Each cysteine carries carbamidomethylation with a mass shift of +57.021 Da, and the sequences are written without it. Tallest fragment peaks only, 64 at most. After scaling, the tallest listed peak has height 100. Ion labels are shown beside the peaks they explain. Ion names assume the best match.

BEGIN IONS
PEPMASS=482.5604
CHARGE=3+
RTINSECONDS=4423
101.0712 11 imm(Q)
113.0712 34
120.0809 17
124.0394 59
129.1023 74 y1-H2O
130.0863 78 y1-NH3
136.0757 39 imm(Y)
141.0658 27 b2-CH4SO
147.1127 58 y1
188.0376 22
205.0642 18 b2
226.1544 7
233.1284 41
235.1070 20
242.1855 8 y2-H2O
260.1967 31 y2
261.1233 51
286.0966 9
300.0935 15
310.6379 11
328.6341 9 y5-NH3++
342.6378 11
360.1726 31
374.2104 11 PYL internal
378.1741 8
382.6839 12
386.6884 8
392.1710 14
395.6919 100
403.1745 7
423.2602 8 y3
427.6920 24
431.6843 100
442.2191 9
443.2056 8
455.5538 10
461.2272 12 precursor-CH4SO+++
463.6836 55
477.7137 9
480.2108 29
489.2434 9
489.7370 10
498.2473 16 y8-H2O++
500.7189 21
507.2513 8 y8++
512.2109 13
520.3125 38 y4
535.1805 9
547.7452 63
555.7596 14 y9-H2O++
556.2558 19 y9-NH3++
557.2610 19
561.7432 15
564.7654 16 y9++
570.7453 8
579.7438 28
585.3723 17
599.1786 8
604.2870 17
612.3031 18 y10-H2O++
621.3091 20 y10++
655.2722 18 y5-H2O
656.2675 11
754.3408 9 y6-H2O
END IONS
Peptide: GM(+15.99)LDQIVDPYLK with a calcium ion in place of two protons (+37.947 Da) (unlocalised) - 90%
Measured neutral mass: 1444.659 Da

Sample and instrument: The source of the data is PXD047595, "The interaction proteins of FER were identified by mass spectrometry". The sample was prepared from Arabidopsis thaliana. Sample conditions: genotype: FER-GFP transgenic; treatment: FER-GFP pull-down. Proteolysis: trypsin. Instrument and fragmentation method: Q Exactive Plus, HCD.